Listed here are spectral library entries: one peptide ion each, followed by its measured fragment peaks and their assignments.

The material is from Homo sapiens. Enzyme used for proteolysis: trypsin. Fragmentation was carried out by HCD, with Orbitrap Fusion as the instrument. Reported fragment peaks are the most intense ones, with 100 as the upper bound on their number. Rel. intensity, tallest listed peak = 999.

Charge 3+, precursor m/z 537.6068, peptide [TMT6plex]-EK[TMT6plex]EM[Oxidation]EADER
157.107 24 y1-H2O
158.092 37 y1-NH3
158.131 22
167.081 27
173.150 33
175.118 356 y1
175.156 30
186.153 30
188.160 32
212.139 280
226.260 88
226.291 22
229.168 30
230.169 388 tag ion
240.134 97
247.198 18
248.180 62
269.124 47
273.213 30
286.151 31 y2-H2O
287.135 49 y2-NH3
304.161 999 y2
331.218 56 a1
339.201 20
344.741 65
345.195 38
359.212 60 b1
376.275 117
380.259 79
380.702 18
409.261 154
423.259 106 b3++
447.310 64
458.276 24
464.781 17
487.597 116
490.224 36 y4
501.800 17
502.295 67
507.298 19
515.305 64
516.274 491 precursor-CH4SO+++
528.807 31
529.299 112
530.292 21
532.606 27
550.820 32
561.303 19 b5++
564.816 52
573.326 22
579.316 89
581.266 20
586.339 58
594.807 30
596.816 19 b6++
601.261 20 y5-H2O
607.338 78
619.268 25 y5
621.827 52
622.330 575
653.341 19
654.328 73 b7++
659.326 32
686.344 34
686.841 41
687.359 35
690.390 20
694.844 49
695.348 150
695.848 204
700.407 24
702.306 19 y6-CH4SO
718.393 31
719.353 23
719.834 20
731.481 32
736.391 72
774.451 20
835.449 119
845.507 27 b3
849.465 21
885.434 24
900.486 21
901.462 22
916.562 22
917.552 103
918.559 114
920.533 77
921.522 67
922.502 25
1001.523 55
1014.532 25
1017.572 18
1085.538 31
1086.531 100
1087.531 105
1090.551 19
1232.573 31
1234.572 27
1236.576 19
Chance of being right: 99%

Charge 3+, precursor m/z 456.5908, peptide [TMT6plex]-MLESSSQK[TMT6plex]
120.081 54
136.075 43
139.050 38
147.076 65 int SS-CO
153.065 20
156.076 31
157.060 67 int SS-H2O
173.149 33
175.071 27 int SS
175.119 50
175.155 41
176.082 20
179.050 21
181.060 70
188.160 39
198.086 26 int SQ-H2O
199.071 32
209.139 24
216.098 53 int SQ
221.103 97
226.282 56
230.169 596 tag ion
240.097 26
243.664 77
244.157 121 y2-NH3++
248.180 209
249.098 58
252.667 23 y2++
264.154 68
273.214 56
278.667 34
287.673 41 y3-NH3++
289.206 22
301.206 46
301.244 30
313.179 33
315.260 34
321.887 37
329.237 95
330.271 28
331.260 21
333.214 97 a1
343.253 60
345.193 20
349.570 23
358.228 40
358.898 53
359.246 26 y1-NH3
361.210 425 b1
367.230 22
375.275 38
376.275 999 y1
379.271 170
386.257 24
415.246 30
427.794 33
429.301 50
439.707 25
446.297 93 a2
448.209 75
448.709 86
473.312 27
474.293 581 b2
482.327 40
486.315 39
487.307 341 y2-NH3
489.363 89
496.323 52
504.333 276 y2
523.348 26
527.298 44
536.303 30
573.356 28 y3-H2O
574.339 43 y3-NH3
575.340 134 a3
588.422 46
591.362 185 y3
603.335 534 b3
605.880 43
606.393 26
633.356 39
637.384 30
642.376 68
644.364 22
648.324 21
662.370 59 a4
672.356 193 b4-H2O
678.398 38 y4
690.366 213 b4
731.393 28
741.375 24
749.409 44 a5
752.437 32
753.436 52
756.425 22
759.388 94 b5-H2O
777.401 56 b5
895.408 28
897.413 39
995.478 37
Chance of being right: 99%

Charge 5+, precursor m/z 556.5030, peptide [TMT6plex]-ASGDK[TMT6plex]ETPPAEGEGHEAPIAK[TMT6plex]
136.075 117
167.092 46
169.097 46
175.118 252
183.148 84
213.086 37
226.260 51
230.169 438 tag ion
248.180 612
266.150 73 int PPA
267.108 36
273.211 72 a1
301.207 47 b1
324.130 51 int EGH
329.230 63 y4++
374.174 49
376.275 357 y1
381.157 48
383.216 50
388.170 77
416.226 37
430.229 45
445.259 69 b3
447.312 670 y2
452.692 66
457.296 38
458.279 41
459.276 385 b5++
488.211 52
499.769 299
505.286 78
505.486 119
505.686 68
509.796 164
510.193 51
511.271 56
512.830 52
515.278 110 b6-NH3++
523.796 463 b6++
526.322 50
534.838 999
539.769 78
548.278 651
551.821 61
552.309 251
560.308 273
560.820 125
565.313 332 b7-H2O++
570.323 58
573.303 130
573.816 51
574.320 646 b7++
581.229 76
610.343 106
615.375 45
617.745 51
619.337 43 y10++
630.901 110
632.000 111
634.315 40
635.550 37
636.156 39
638.278 41
641.330 122 b15+++
641.657 90
657.448 444 y4
672.402 50
675.006 45
675.343 65 y11-NH3++
683.399 59
684.339 196 b16+++
692.272 45
702.345 121
706.890 58 b10++
708.016 146 b17+++
710.271 45
711.409 40
712.386 50
712.637 38
719.378 46 y12++
722.396 44
728.484 167 y5
756.837 61
767.903 106 y13++
771.413 43 b11++
807.333 54
809.457 58
830.405 82
832.400 44
847.435 45
857.531 78 y6
864.442 89 b13++
892.956 163 b14++
910.545 68
911.552 76
913.564 74
914.552 64
946.456 68
975.419 50
1038.411 44
Chance of being right: 99%

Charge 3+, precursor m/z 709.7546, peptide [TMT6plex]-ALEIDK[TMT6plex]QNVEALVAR
120.080 388
133.042 112
136.075 146
158.093 62 y1-NH3
159.092 102
171.092 36
173.149 59
175.118 404 y1
175.156 37
176.159 52
179.048 50
186.153 52
188.159 77
201.123 43
213.086 40
226.271 189
229.127 41 y2-NH3
230.140 50
230.169 999 tag ion
246.156 49 y2
248.179 187
258.108 36
273.212 74 a1
301.208 116 b1
305.182 101
313.242 54
315.259 40
324.156 45
343.253 95
362.700 63
376.274 422
383.225 92
414.292 73 b2
418.760 50
447.313 50
467.270 95
472.297 65
474.252 40
476.288 62
477.321 77
481.284 70
487.232 47
490.308 102
501.306 50
516.760 39
526.374 98
529.340 71 y5
530.351 55
540.815 44
543.337 118 b3
554.810 165
558.274 169
567.284 52
579.327 146
597.409 204
609.357 143
615.329 66
620.355 127
623.823 46
628.882 58 b7++
658.381 89 y6
661.381 88
665.336 46
678.908 198 y10++
685.905 108 b8++
702.431 131
704.082 44 precursor-NH3+++
719.427 159
721.394 45
722.382 44
722.859 41
731.870 60
732.364 73
735.432 60 b9++
757.425 39
765.440 52
766.872 53
771.449 176 b5
772.442 50
793.442 45
799.958 156 b10++
802.446 41
816.471 36
818.499 104
835.476 118 b11++
842.514 71
892.017 58 b12++
902.487 125
914.036 43 y14++
914.515 38
949.539 87
977.059 54 b14++
985.064 47
985.562 215
1049.552 48
1200.692 42
1813.014 53
1813.957 50
1817.005 43
1819.005 39
Chance of being right: 99%

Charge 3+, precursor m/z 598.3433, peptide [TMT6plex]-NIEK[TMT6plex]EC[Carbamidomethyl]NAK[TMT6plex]
136.076 52
156.122 51
158.131 43
173.149 84
175.119 110
175.156 67
186.152 53
188.159 76
226.250 30
226.281 69
229.167 28
230.170 999 tag ion
247.196 38
248.179 67
273.212 33
315.260 29
316.218 53 a1
343.254 30
344.212 274 b1
345.210 43
376.275 219 y1
429.301 66 a2
447.310 113 y2
457.296 113 b2
472.303 46 b4++
473.330 33
522.827 52
528.333 53
536.820 70 b5++
544.331 33 y3-NH3
558.344 32 a3
561.354 90 y3
562.349 82
565.848 43
566.344 273
567.283 102
568.346 115
571.377 48
586.334 125 b3
587.347 46
592.343 38 precursor-H2O+++
592.673 85 precursor-NH3+++
593.002 119 precursor-NH3+++ isotope
603.354 42
604.346 91 y6++
616.844 47 b6++
659.875 27 y7-H2O++
660.365 40 y7-NH3++
668.865 74 y7++
669.375 43
673.860 112 b7++
709.385 60 b8++
718.384 67
718.890 68
721.387 128 y4
725.415 64 y8++
773.929 49
774.418 29
782.430 131
786.471 47
789.452 30
801.431 28
804.441 27
809.448 80
809.933 128
810.440 139
817.445 29
817.949 219
818.449 807
850.429 113 y5
915.524 39
917.529 39
918.521 31
974.561 32
977.570 31
1038.560 29
1039.555 47
1050.586 39
1179.610 34
1182.610 35
1189.605 40
1261.605 31
1262.629 28
1263.658 31
1292.692 32
1347.724 30
1406.738 47
1409.759 56
1459.763 30
1460.755 52
1461.761 64
1463.736 29
1465.756 38
1466.789 38
1467.780 38
1476.760 80
1478.762 254
1482.784 129
1484.776 160
1486.801 51
Chance of being right: 99%